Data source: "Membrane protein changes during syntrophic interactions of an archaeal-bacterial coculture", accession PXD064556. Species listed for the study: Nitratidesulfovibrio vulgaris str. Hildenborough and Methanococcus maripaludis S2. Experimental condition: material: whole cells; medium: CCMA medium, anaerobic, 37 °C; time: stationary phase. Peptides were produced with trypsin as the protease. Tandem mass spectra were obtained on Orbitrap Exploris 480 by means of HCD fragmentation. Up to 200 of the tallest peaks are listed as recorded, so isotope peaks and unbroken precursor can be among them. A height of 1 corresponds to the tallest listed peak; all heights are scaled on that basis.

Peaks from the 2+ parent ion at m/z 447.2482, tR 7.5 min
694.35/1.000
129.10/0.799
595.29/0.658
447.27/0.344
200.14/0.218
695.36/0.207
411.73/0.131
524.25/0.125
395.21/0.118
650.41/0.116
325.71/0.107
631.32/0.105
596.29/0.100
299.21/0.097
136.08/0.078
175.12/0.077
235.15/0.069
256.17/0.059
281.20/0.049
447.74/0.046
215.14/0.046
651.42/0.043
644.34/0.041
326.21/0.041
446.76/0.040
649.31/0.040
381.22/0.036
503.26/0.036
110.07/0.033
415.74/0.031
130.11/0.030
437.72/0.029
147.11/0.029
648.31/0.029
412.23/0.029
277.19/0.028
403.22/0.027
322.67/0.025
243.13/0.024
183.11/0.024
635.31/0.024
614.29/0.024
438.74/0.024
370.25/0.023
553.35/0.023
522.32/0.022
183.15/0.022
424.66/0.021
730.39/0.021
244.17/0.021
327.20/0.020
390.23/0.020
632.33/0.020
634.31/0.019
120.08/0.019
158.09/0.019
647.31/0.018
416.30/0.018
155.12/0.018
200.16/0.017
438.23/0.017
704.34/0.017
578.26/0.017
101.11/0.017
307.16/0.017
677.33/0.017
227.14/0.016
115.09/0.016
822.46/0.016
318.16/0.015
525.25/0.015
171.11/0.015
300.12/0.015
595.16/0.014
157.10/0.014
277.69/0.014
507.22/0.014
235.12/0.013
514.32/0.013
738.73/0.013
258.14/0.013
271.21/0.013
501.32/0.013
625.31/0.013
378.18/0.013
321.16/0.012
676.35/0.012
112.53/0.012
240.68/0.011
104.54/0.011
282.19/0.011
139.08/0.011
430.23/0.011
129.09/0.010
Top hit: AKVAEGYR
Match confidence: 99%
Molecular formula: C39H64N12O12
Theoretical neutral mass: 892.4767 Da
Error: +5.8 ppm
Matched intensity: 52%
Backbone bonds with an ion: 6 of 7
Protein: HPCH/HPAI aldolase family protein (DVU_0343, Q72F71)
Taxon: Nitratidesulfovibrio vulgaris
Measured neutral mass: 892.482 Da
Order not fixed by the main ion series: G6-Y7
What each peak is:
694.35 → y6
595.29 → y5
200.14 → b2
695.36 → y6+i
411.73 → y7(2+)
524.25 → y4
395.21 → y3
596.29 → y5+i
299.21 → b3
136.08 → immonium Y
175.12 → y1
281.20 → b3-18
412.23 → y7(2+)+i
403.22 → y7-17(2+)
183.11 → b2-17
438.74 → precursor-17(2+)
370.25 → b4
158.09 → y1-17
578.26 → y5-17
101.11 → immonium K
677.33 → y6-17
822.46 → y7
525.25 → y4+i
171.11 → internal VA
507.22 → y4-17
271.21 → a3
378.18 → y3-17
321.16 → y2-17
676.35 → y6-18
282.19 → b3-17